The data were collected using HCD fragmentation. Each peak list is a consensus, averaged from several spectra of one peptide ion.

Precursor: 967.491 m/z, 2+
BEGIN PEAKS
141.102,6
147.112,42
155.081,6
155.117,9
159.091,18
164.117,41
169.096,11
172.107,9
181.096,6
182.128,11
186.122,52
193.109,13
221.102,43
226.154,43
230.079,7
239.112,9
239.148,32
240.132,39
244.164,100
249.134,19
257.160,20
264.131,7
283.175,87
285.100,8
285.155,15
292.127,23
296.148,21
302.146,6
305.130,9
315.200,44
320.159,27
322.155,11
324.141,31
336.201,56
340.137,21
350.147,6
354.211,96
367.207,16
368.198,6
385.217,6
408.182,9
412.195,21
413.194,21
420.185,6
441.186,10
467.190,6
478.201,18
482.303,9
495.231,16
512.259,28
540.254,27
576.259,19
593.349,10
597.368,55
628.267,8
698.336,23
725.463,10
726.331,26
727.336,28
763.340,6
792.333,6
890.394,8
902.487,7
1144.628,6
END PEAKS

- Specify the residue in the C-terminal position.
  Lysine, symbol K.

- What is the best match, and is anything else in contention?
  VGYM[Oxidation]HWYQQKPGKAPK
Estimated confidence: 85%
Competing matches: VGYMHW[Oxidation]YQQKPGKAPK [5%]
The doubt is over which residue is modified.

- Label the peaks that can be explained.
  y2 244.164, QKP internal 354.211, KPG internal 283.175, y6 597.368, y3 315.200, y2-H2O 226.154, y1 147.112, b3 320.159, b5-CH4SO 540.254, b6-CH4SO 726.331, GKA internal 257.160, W immonium 159.091, WYQ internal 478.201, y7 725.463, QQK internal 385.217, y10 1144.628, b4 467.190, YQQ internal 420.185, b3-H2O 302.146